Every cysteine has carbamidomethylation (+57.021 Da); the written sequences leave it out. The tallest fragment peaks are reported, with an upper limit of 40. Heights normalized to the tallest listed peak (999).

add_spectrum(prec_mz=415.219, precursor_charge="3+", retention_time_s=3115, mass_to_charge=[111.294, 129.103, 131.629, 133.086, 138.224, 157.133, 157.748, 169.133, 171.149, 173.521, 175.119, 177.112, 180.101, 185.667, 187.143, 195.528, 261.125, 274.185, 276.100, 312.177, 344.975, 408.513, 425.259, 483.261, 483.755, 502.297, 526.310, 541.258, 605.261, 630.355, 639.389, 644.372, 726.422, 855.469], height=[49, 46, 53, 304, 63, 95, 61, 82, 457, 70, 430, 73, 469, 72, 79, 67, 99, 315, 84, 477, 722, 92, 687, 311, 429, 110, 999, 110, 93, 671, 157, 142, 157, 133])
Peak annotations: 175.119 y(1); 261.125 b(2); 276.100 internal M[+15.9949]Q; 312.177 y(2); 425.259 y(3); 483.261 y(8)-H2O 2+; 483.755 y(8)-NH3 2+; 526.310 y(4); 541.258 b(5)-CH4SO; 605.261 b(5); 639.389 y(5); 726.422 y(6); 855.469 y(7)
Assignment: LM[+15.9949]QESLTLHR - firm, 99%
Monoisotopic mass: 1242.6391 Da | Bond coverage: 8 of 9 | Protein: Serotonin N-acetyltransferase (AANAT, Q16613) | Position in protein: 104-113 | Species: Homo sapiens

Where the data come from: Organism: Homo sapiens. Protein cleavage by trypsin. Spectra were acquired by HCD fragmentation.